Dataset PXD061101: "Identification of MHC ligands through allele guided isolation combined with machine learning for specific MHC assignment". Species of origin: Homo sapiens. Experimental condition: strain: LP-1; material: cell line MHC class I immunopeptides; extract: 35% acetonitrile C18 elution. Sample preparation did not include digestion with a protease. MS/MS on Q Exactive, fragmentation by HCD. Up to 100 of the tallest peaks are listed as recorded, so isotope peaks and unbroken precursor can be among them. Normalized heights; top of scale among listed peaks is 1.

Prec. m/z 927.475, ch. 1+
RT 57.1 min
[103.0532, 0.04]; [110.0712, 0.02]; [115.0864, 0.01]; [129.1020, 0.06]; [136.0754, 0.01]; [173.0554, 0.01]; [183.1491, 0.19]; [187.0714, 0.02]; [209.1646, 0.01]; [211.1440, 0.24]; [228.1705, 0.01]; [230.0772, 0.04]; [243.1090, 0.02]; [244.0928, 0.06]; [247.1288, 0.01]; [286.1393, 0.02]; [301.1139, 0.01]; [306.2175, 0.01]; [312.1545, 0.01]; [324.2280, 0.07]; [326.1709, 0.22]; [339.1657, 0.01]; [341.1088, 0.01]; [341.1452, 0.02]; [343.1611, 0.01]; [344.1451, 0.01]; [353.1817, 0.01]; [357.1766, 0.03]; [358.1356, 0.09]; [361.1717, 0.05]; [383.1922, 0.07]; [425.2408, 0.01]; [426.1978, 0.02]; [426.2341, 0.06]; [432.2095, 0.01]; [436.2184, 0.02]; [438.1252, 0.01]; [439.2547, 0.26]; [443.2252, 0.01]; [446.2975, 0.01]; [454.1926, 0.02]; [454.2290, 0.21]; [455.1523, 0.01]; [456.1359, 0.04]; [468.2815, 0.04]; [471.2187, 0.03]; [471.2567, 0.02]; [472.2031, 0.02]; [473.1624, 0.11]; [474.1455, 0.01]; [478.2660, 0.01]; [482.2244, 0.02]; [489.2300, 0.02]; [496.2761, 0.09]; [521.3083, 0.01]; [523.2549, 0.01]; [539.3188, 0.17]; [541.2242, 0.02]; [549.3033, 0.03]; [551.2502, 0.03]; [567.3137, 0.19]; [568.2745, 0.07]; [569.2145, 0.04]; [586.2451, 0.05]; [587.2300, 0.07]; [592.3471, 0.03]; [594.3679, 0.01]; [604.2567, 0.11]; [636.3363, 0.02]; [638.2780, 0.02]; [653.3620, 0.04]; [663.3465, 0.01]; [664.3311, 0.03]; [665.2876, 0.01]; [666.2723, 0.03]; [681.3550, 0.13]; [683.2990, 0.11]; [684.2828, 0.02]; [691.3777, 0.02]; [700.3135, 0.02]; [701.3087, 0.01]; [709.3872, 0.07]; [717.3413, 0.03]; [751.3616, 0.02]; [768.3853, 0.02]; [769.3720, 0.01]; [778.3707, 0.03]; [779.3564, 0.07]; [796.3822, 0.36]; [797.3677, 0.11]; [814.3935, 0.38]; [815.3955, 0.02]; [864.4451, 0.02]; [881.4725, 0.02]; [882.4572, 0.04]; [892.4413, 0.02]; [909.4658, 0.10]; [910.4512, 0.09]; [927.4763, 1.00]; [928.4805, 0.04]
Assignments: y2 +DL = 247.1288; y3 +N = 361.1717; y4 +A = 432.2095; y5 +G = 489.2300; y6 +D = 604.2567; y7 +I = 717.3413; y8 +P = 814.3935; b2 +LP = 211.1440; b3 +I = 324.2280; b4 +D = 439.2547; b5 +G = 496.2761; b6 +A = 567.3137; b7 +N = 681.3550; b8 +D = 796.3822; y3-H2O = 343.1611; y5-H2O = 471.2187; y5-NH3 = 472.2031; y6-H2O = 586.2451; y6-NH3 = 587.2300; y7-NH3 = 700.3135; y8-NH3 = 797.3677; b5-H2O = 478.2660; b6-H2O = 549.3033; b7-H2O = 663.3465; b7-NH3 = 664.3311; b8-H2O = 778.3707; b8-NH3 = 779.3564; a2 = 183.1491; a5 = 468.2815; a6 = 539.3188; a7 = 653.3620; a8 = 768.3853; precursor-H2O = 909.4658; precursor-NH3 = 910.4512; precursor = 927.4763; DG internal = 173.0554; ND internal = 230.0772; GAN internal = 243.1090; DGA internal = 244.0928; IDG internal = 286.1393; AND internal = 301.1139; PID internal = 326.1709; IDGA internal = 357.1766; DGAN internal = 358.1356; PIDG internal = 383.1922; PIDGA internal = 454.2290; PIDGAN internal = 568.2745; y8 isotope = 815.3955; precursor isotope = 928.4805
Proposed sequence: LPIDGANDL (firm)
Modified residues: none
Theoretical neutral mass: 926.4709 Da
Cleavages seen: 8 of 8
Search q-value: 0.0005
Protein match: Protein O-GlcNAcase (OGA, O60502)
Protein positions: 693-701
Protein's organism: Homo sapiens
Residues the ladder does not order: none